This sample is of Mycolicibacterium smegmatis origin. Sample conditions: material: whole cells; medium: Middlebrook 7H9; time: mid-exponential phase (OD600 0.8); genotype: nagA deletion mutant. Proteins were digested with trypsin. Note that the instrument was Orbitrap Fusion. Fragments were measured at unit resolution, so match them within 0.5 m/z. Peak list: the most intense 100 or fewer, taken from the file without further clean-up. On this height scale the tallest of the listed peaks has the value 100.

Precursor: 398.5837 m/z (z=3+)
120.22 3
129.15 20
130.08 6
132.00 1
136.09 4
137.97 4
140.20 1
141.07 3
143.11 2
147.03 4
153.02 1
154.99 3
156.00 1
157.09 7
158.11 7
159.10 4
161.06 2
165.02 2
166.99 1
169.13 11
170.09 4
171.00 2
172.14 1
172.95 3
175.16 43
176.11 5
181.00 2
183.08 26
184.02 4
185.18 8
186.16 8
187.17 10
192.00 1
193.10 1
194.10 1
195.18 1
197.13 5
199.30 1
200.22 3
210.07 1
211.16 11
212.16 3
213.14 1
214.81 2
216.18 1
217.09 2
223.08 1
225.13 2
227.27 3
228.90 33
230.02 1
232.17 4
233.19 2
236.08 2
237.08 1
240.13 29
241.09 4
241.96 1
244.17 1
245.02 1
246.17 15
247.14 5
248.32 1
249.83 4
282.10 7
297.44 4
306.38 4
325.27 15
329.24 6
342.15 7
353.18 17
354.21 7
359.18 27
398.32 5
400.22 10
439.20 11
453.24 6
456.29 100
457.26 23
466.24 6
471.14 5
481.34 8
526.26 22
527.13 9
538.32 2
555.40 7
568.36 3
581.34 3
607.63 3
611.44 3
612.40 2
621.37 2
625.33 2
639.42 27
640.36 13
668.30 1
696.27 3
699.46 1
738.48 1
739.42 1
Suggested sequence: TGKPAALVPLAR - 99%
Share of listed intensity explained: 47% | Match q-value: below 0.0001 | Protein's organism: Mycolicibacterium smegmatis | Stretches of unproven order: T1-A6
Matched peaks:
141.07,b2-18
157.09,y1-18
175.16,y1
228.90,y4^2+
246.17,y2
359.18,y3
439.20,y4-17
456.29,y4
457.26,y4 13C
526.26,b6
527.13,b6 13C
555.40,y5
639.42,b7
640.36,b7 13C